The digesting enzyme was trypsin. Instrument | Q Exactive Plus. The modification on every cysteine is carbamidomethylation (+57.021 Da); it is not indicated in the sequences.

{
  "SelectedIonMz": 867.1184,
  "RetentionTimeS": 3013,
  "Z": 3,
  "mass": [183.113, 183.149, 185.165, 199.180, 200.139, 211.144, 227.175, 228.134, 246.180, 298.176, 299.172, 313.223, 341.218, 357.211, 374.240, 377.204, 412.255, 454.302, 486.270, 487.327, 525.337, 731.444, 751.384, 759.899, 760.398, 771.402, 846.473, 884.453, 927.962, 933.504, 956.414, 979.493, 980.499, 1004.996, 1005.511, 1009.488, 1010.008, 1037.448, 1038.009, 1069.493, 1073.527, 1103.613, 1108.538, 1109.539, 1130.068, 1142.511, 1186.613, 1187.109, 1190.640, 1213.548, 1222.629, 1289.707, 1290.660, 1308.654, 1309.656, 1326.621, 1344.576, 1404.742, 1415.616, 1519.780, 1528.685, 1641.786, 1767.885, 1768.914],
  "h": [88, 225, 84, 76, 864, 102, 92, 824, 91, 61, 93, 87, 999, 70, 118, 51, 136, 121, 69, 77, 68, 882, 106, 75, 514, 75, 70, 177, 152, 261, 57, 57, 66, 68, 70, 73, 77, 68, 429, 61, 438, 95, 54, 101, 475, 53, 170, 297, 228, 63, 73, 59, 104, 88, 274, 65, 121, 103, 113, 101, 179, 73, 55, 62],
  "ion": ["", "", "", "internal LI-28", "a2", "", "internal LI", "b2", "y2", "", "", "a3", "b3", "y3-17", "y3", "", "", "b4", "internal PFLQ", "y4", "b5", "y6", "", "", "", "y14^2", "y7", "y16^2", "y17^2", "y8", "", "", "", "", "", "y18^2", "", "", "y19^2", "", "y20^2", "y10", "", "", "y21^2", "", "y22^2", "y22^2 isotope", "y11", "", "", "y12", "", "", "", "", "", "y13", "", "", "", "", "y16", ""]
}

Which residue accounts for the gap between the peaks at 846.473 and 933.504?
A gap of 87.031 fits serine (S), residue mass 87.032.

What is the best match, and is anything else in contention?
NLILAGYSPEHDVSGISDPFLQVK
Chance of being right: 99%
Another precursor seems to contribute: LVPISLEDLSSSITEK (2+, m/z 865.97): y3 = 377.204; y7 = 751.384; y9 = 979.493; y10 = 1108.538; y12 = 1308.654